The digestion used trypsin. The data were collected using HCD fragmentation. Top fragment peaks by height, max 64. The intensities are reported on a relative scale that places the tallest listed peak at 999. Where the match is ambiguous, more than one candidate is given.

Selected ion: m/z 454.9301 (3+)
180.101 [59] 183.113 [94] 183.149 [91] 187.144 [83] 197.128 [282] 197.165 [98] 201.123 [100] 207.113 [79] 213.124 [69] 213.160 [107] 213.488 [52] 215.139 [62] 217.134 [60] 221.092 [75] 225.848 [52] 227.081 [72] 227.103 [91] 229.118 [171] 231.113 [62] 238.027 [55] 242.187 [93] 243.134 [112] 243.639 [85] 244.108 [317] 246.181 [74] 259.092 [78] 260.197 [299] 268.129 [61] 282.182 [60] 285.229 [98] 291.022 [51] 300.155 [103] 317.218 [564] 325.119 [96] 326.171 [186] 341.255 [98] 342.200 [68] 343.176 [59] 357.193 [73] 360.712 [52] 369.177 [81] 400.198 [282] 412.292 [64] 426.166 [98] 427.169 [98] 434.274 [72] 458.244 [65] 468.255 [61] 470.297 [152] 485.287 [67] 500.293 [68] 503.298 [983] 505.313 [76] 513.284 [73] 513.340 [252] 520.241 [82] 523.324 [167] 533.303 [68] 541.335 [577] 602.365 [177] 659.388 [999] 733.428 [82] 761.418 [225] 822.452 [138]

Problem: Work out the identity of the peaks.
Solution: 260.197 is y2 +LK; 317.218 is y3 +G; 503.298 is y4 +W; 602.365 is y5 +V; 659.388 is y6 +G; 822.452 is y7 +Y; 242.187 is b2 +KI; 341.255 is b3 +V; 470.297 is b4 +E; 541.335 is b5 +A; 761.418 is b7 +YG; 485.287 is y4-H2O; 243.639 is y4-NH3++; 523.324 is b5-H2O; 513.340 is a5; 733.428 is a7; 201.123 is internal VE-CO; 213.160 is internal IV; 221.092 is internal YG; 229.118 is internal VE; 244.108 is internal WG; 300.155 is internal VEA; 342.200 is internal IVE; 343.176 is internal GVW; 357.193 is internal WGL; 400.198 is internal GVWG

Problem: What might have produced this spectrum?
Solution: KIVEAYGVWGLK [99%]